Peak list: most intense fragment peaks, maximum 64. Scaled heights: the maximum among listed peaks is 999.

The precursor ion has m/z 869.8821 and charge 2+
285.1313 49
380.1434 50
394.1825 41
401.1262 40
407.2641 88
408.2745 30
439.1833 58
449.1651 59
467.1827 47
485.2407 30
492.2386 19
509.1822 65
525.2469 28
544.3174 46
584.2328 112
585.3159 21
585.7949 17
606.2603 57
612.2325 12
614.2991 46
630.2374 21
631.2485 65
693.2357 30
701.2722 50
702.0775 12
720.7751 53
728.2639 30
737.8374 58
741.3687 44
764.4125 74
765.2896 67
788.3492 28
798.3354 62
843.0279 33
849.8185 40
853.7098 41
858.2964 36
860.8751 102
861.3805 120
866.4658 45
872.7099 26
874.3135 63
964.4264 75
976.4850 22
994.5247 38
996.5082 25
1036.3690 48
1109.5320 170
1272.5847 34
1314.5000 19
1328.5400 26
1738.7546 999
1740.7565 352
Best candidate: YTDSYN(deam)ETGYHFIK - 0.99
PTMs: deamidation on N6
Calculated monoisotopic mass: 1737.7522 Da
Intensity explained: 54%
Backbone bonds with an ion: 9 of 13
Protein: Starch-binding associating with outer membrane (SAMN05444388_101373, A0A1M5GES7)
Location: 372-385
Organism: Flavobacterium johnsoniae
Annotation: 407.26 = y3 | 544.32 = y4 | 764.41 = y6 | 1109.53 = y9 | 1272.58 = y10 | 737.84 = y12^2 | 788.35 = y13^2 | 380.14 = b3 | 467.18 = b4 | 630.24 = b5 | 874.31 = b7 | 976.49 = y8-H2O | 449.17 = b4-H2O | 612.23 = b5-H2O | 1314.50 = b11-H2O | 439.18 = a4 | 860.88 = prec-H2O^2 | 861.38 = prec-NH3^2 | 1738.75 = prec

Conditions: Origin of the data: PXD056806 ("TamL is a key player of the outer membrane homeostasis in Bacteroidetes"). Sample species: Flavobacterium johnsoniae. Recorded for this sample: medium: CYE medium. Enzyme: trypsin. The instrument used was timsTOF Pro.